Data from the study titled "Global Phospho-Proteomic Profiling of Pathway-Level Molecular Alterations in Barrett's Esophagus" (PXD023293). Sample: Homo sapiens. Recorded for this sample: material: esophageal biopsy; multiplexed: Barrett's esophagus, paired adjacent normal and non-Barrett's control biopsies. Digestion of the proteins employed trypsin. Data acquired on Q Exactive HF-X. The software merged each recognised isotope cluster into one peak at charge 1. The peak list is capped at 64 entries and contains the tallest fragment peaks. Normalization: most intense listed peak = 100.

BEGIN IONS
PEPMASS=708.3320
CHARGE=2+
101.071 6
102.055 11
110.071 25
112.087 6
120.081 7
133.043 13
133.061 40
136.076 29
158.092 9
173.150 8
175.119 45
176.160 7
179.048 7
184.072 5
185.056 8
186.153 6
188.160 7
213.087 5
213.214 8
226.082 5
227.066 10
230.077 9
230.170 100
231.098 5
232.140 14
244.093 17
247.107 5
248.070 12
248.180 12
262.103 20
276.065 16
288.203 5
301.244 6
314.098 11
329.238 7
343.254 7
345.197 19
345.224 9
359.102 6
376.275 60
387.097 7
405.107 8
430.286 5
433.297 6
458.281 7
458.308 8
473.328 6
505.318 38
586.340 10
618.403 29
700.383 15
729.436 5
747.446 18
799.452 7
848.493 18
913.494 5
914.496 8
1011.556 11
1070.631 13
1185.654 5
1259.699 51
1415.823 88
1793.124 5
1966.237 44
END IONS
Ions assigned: a1+ = 102.055 | imm. C(cam) = 133.043 | imm. Y = 136.076 | b2-H2O+ = 227.066 | whole tag = 230.170 | y1+ = 376.275 | b3-H2O+ = 387.097 | b3+ = 405.107 | y2+ = 505.318 | y3+ = 618.403 | y4-H2O+ = 729.436 | y4+ = 747.446 | y5+ = 848.493 | y6+ = 1011.556
Sequences that fit: {"[Acetyl]-SDC[Carbamidomethyl]YTELEK[TMT6plex]": 0.99}
Mods: acetylation on the N-terminus, carbamidomethylation on C3 and a TMT 6/10/11-plex tag on K9
Formula: C57[13C]4H95N12[15N]O23S
Theoretical neutral mass: 1414.6489 Da
Explained intensity: 35%
Cleavages seen: 6 of 8
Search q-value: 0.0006
Species: Homo sapiens
Measured neutral mass: 1414.649 Da